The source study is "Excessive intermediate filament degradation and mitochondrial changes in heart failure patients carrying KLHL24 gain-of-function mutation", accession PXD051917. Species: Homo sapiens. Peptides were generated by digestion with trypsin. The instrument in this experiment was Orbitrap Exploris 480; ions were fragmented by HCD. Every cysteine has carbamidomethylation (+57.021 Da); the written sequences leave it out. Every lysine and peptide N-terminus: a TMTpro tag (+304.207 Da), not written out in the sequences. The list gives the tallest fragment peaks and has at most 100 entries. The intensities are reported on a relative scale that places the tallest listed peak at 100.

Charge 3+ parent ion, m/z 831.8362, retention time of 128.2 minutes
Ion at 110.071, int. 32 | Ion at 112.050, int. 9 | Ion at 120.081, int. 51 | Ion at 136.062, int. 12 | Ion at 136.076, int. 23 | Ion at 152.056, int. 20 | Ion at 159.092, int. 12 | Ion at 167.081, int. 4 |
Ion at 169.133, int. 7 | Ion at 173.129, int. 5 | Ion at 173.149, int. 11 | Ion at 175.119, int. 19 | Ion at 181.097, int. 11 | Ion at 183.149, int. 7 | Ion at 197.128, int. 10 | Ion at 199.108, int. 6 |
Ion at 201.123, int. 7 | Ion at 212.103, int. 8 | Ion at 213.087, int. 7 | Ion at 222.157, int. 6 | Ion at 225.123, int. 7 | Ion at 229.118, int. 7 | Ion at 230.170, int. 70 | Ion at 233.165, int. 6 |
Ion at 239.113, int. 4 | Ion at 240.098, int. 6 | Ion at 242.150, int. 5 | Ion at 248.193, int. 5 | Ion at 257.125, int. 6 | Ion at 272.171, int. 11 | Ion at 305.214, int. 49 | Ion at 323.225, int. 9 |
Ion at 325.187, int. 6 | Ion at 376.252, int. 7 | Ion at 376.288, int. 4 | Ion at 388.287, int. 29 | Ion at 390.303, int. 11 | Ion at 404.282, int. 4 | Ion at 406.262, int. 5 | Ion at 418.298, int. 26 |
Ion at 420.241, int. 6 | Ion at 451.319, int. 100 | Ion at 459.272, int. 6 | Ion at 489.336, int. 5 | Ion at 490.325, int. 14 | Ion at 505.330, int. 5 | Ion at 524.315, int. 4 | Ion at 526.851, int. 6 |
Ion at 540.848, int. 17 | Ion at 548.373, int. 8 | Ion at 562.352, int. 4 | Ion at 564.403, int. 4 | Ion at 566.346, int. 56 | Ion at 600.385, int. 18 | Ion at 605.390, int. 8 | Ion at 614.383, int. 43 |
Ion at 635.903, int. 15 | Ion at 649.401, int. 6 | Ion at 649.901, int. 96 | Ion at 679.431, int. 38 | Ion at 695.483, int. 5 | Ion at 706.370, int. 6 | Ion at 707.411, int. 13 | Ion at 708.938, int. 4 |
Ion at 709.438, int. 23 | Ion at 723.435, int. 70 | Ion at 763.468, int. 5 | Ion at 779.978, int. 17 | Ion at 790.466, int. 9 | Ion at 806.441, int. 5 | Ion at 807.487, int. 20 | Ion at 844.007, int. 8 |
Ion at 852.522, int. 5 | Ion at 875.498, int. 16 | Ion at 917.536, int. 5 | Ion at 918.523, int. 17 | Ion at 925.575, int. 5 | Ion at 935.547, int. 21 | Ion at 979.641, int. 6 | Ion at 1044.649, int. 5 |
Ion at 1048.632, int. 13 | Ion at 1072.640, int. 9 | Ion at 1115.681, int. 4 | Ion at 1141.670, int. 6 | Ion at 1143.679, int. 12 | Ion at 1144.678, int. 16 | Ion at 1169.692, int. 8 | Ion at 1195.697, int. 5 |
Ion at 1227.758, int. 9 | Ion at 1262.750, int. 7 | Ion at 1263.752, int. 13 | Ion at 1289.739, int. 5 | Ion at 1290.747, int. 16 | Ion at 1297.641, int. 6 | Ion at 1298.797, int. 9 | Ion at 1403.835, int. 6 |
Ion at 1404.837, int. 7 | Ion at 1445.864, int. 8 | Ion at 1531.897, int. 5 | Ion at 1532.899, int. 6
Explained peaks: 120.08 -> Imm-F; 201.12 -> int LD-CO; 229.12 -> int LD; 242.15 -> int IQ; 257.13 -> int QQ; 305.21 -> intact tag; 390.30 -> a1; 418.30 -> b1; 451.32 -> y1; 459.27 -> y5-H2O++; 490.33 -> b3++; 540.85 -> b4++; 562.35 -> int KE; 566.35 -> y2; 614.38 -> b5++; 649.90 -> b6++; 679.43 -> y3; 707.41 -> y9++; 723.44 -> b7++; 779.98 -> b8++; 790.47 -> y4-NH3; 807.49 -> y4; 844.01 -> b9++; 917.54 -> y5-H2O; 918.52 -> y5-NH3; 935.55 -> y5; 979.64 -> b3; 1048.63 -> y6; 1195.70 -> y7; 1227.76 -> b5; 1298.80 -> b6; 1445.86 -> b7
Peptide: LKETFAFIQQLDK
ID confidence: 99%
Mods: only the fixed ones
Formula: C98[13C]21H192N20[15N]6O30
Calculated mass: 2492.4824 Da
Mass error: +1.7 ppm
Matched intensity: 53%
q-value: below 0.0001
Protein match: Nesprin-2 (SYNE2, Q8WXH0)